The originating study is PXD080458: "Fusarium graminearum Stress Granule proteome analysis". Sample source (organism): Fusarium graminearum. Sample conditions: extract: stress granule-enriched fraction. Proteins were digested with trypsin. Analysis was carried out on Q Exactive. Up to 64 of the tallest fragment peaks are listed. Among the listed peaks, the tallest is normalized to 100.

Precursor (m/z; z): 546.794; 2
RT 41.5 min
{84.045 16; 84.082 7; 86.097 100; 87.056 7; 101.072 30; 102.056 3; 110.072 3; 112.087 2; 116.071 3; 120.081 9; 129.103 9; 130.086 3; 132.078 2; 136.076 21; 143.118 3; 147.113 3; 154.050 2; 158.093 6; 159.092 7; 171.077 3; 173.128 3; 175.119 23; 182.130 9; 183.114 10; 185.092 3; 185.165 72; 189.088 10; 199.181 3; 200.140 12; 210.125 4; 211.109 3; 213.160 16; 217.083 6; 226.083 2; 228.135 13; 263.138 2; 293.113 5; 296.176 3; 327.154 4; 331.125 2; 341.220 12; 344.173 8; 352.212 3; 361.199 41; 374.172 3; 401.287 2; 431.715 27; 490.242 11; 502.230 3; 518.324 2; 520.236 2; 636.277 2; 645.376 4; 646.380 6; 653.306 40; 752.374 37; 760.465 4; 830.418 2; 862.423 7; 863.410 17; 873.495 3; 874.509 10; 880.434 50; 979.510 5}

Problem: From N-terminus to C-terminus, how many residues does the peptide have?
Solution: 8 amino acid residues.

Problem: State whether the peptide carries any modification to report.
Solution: No reportable modification.

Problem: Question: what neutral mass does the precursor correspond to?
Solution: The neutral mass is 1091.573 Da, from (m/z − 1.00728) × 2.

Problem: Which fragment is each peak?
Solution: imm. E-H2O = 84.05, imm. L/I = 86.10, imm. Q = 101.07, imm. E = 102.06, imm. R-NH3 = 112.09, imm. Y = 136.08, y1-NH3 = 158.09, imm. W = 159.09, y1 = 175.12, a2 = 185.17, internal VQ-CO = 200.14, b2 = 213.16, internal VQ = 228.14, internal VY = 263.14, internal YE = 293.11, y4++ = 327.15, b3 = 341.22, y2-NH3 = 344.17, y2 = 361.20, y6-H2O++ = 431.72, y3 = 490.24, y4-NH3 = 636.28, y4 = 653.31, y5 = 752.37, y6-H2O = 862.42, y6-NH3 = 863.41, y6 = 880.43, y7 = 979.51

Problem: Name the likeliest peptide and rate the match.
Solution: LVQVYEWR
Confidence: 99%

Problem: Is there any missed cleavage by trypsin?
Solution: Count: 0.

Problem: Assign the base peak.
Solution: The m/z 86.097 peak is imm. L/I, meaning the immonium ion of leucine or isoleucine.

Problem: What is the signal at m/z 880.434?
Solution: At m/z 880.434 the ion is y6, which denotes the last 6 residues (QVYEWR), charge 1+.